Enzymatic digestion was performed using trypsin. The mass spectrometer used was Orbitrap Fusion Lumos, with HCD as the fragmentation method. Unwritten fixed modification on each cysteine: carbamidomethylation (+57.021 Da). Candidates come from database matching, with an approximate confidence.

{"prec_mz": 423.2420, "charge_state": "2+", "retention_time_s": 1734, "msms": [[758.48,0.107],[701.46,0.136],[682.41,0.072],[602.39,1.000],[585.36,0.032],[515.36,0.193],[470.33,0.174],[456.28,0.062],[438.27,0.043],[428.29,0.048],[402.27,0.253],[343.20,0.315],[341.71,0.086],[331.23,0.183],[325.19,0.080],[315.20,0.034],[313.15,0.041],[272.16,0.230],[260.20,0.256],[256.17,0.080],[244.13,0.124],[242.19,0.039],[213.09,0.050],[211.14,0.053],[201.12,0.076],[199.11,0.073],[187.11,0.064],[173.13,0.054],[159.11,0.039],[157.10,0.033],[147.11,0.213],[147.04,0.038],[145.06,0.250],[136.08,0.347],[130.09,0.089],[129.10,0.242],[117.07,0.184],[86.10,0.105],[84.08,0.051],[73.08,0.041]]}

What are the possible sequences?
YPDPLIK
Confidence: very high
Lower-ranked matches: n/a

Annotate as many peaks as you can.
y1 +K 147.11, y2 +I 260.20, y4 +PL 470.33, y5 +D 585.36, y6 +P 682.41, y6++ 341.71, y1-H2O 129.10, y1-NH3 130.09, y2-H2O 242.19, imm K-NH3 84.08, imm L/I 86.10, imm Y 136.08

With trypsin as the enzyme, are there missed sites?
No site was missed.